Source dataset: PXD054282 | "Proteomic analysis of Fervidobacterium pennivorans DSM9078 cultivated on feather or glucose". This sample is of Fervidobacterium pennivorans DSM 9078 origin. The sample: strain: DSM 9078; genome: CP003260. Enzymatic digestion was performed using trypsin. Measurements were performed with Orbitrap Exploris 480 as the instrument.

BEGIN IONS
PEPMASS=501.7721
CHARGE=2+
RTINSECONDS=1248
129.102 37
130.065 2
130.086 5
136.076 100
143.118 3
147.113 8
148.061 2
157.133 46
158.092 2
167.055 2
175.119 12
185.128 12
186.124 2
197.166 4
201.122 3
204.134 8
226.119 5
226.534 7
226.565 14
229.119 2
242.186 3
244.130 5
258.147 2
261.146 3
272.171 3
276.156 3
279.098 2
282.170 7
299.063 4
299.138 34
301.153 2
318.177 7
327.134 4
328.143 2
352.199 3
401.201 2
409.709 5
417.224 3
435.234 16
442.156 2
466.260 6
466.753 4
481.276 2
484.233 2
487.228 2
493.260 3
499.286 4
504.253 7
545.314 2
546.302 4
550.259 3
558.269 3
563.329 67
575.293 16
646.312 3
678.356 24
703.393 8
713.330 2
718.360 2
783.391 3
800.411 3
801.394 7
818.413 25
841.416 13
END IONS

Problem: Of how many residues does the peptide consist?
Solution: Its length is 9 residues.

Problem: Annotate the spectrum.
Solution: y1-H2O = 129.102, y1-NH3 = 130.086, y1 = 147.113, a2 = 157.133, b2 = 185.128, y2-H2O = 186.124, y2 = 204.134, y3-NH3 = 301.153, y3 = 318.177, y6²⁺ = 352.199, y7-NH3²⁺ = 401.201, y7²⁺ = 409.709, y8²⁺ = 466.260, b5-H2O = 481.276, y4-NH3 = 487.228, prec-NH3²⁺ = 493.260, b5 = 499.286, y4 = 504.253, y5-NH3 = 558.269, y5 = 575.293, y6 = 703.393, y7-H2O = 800.411, y7-NH3 = 801.394, y7 = 818.413

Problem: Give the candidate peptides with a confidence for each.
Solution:
  ALDKAWNGK	99%

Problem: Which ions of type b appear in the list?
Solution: b2 and b5.